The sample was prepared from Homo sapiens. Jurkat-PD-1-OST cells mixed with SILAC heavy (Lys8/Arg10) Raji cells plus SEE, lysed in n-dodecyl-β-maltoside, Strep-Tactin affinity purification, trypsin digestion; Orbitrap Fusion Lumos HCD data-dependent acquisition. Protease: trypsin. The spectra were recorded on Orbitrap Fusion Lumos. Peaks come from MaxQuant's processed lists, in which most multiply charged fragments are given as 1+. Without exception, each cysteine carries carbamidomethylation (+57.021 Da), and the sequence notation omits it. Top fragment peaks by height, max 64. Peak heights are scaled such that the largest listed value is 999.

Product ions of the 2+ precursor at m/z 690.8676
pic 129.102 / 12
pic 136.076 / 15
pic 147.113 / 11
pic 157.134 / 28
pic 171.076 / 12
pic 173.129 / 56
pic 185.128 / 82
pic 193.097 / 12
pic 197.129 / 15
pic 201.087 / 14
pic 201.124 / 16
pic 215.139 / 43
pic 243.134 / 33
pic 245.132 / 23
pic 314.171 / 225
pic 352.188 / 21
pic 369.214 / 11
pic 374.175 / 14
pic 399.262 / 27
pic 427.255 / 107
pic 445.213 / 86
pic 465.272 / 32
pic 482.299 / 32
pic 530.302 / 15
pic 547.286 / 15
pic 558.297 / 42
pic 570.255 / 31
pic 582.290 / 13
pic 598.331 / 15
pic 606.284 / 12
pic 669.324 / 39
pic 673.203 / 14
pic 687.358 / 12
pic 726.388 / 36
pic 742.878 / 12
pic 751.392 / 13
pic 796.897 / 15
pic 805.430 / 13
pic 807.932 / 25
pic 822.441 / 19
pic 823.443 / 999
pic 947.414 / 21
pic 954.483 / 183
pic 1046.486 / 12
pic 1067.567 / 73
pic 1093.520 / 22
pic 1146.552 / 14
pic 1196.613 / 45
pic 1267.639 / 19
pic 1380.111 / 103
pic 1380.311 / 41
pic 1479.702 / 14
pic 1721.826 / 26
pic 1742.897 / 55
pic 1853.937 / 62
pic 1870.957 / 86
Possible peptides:
1) IAELMPGASGAEVK[+8.0142], probability 99%
Elemental formula: C53[13C]6H101N13[15N]2O20S | Intensity explained: 70% | Bonds covered: 7 of 13 | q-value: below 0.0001 | Species: Homo sapiens | Precursor neutral mass: 1379.721 Da | Order not fixed by the main ion series: G7-A8, S9-K14
Annotation: 157.134 [a2], 185.128 [b2], 201.087 [internal-AE], 215.139 [internal-EL-28], 243.134 [internal-EL], 245.132 [internal-LM], 314.171 [b3], 374.175 [internal-ELM], 399.262 [a4], 427.255 [b4], 445.213 [internal-AELM], 530.302 [a5], 558.297 [b5], 598.331 [y6], 726.388 [y8], 805.430 [y9-18], 823.443 [y9], 954.483 [y10], 1067.567 [y11], 1196.613 [y12], 1267.639 [y13]